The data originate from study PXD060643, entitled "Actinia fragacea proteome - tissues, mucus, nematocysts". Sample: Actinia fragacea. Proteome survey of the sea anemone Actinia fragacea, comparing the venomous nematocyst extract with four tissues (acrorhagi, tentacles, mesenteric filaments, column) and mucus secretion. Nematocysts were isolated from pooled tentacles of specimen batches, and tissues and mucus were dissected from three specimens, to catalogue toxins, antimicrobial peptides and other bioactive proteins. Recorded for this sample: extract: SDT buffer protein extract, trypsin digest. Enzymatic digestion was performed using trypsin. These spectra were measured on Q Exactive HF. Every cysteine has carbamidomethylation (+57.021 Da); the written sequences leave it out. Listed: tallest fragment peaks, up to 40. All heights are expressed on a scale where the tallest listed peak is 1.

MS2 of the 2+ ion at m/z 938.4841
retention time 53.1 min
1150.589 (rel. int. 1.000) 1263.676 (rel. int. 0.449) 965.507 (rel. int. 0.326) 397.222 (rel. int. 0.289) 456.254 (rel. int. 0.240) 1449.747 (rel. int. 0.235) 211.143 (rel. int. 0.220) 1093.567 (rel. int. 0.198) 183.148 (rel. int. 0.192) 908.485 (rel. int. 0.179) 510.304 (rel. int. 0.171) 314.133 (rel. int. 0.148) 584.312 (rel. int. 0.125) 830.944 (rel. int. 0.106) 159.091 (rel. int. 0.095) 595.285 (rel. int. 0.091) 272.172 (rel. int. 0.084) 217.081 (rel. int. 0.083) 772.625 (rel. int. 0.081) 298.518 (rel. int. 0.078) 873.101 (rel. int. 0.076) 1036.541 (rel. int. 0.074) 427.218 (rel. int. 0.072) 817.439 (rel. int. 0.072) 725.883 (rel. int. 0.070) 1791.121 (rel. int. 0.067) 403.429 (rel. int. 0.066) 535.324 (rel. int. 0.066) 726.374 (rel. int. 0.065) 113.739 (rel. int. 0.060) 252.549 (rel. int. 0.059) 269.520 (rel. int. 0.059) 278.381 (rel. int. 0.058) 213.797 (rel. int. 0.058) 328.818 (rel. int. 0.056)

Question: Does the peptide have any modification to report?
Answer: No, none to report.

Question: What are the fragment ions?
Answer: 272.172: y2, 456.254: y4, 584.312: y5, 908.485: y8, 965.507: y9, 1036.541: y10, 1093.567: y11, 1150.589: y12, 1263.676: y13, 1449.747: y14, 217.081: b2, 314.133: b3, 427.218: b4, 726.374: b6, 595.285: b5-18, 183.148: internal PI-28, 211.143: internal PI, 397.222: internal PIW, 510.304: internal PIWL, 159.091: imm. W

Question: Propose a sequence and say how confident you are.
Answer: {"SEPIWLGGAGPQVQPSPR": "90%"}

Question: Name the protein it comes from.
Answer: Uncharacterized protein LOC116288480 isoform X1 (LOC116288480, A0A6P8H6L8, Actinia tenebrosa), residues 333 to 350.